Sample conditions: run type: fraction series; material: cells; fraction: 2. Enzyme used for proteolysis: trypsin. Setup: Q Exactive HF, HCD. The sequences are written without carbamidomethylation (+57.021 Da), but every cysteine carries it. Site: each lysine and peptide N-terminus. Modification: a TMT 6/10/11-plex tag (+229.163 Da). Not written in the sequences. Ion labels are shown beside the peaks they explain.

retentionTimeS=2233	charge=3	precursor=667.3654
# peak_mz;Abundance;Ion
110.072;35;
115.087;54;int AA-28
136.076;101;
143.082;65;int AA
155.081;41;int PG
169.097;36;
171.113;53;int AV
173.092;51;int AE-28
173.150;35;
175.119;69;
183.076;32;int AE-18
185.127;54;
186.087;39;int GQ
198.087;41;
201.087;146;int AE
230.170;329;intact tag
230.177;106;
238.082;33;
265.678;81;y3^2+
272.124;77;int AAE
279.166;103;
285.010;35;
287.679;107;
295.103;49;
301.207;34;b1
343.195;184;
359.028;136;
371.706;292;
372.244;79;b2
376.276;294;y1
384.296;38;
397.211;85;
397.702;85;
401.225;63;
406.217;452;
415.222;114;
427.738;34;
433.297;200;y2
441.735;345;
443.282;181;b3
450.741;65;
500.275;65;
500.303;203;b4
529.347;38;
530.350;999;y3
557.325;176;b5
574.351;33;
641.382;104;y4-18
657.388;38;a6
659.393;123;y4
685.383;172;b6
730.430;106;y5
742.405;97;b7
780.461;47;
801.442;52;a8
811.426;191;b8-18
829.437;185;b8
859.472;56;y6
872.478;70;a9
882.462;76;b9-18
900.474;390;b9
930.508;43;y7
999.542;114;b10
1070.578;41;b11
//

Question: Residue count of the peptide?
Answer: A total of 18 residues.

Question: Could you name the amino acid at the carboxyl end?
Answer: That is lysine (K).

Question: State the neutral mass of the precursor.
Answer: 1999.074 Da [(m/z − 1.00728) × 3].

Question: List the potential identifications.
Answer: AAAGGQGSAVAAEAEPGK
Match probability: 0.99

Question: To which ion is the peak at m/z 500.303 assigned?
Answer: Peak at m/z 500.303, assigned b4: the first 4 residues (AAAG), charge 1+.

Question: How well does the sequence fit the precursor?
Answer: m/z (calc) = 667.3653; error = +0.2 ppm.